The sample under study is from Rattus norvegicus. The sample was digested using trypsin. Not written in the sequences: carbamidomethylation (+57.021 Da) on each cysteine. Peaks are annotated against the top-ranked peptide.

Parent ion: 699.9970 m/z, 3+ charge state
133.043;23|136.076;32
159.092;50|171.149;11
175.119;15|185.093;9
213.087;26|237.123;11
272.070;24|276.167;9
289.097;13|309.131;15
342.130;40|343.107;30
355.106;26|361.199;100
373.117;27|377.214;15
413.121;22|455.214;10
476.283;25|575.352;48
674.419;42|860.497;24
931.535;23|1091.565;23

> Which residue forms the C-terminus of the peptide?
Arginine, written R.

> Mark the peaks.
- a1, 133.043
- imm Y, 136.076
- imm W, 159.092
- y1, 175.119
- int. PD-CO, 185.093
- int. PD, 213.087
- b2-NH3, 272.070
- y2, 276.167
- b2, 289.097
- int. PDE, 342.130
- b3-NH3, 373.117
- y3, 377.214
- int. PDEI, 455.214
- y4, 476.283
- y5, 575.352
- y6, 674.419
- y7, 860.497
- y8, 931.535
- y9, 1091.565

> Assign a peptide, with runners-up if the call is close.
1) CQTYPDEICAWVVVTTR: firm

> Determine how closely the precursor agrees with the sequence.
m/z calculated: 699.9959. Resulting error: +1.5 ppm.

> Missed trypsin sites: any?
No missed cleavages.

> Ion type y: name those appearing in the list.
y1, y2, y3, y4, y5, y6, y7, y8 and y9.

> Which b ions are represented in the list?
b2.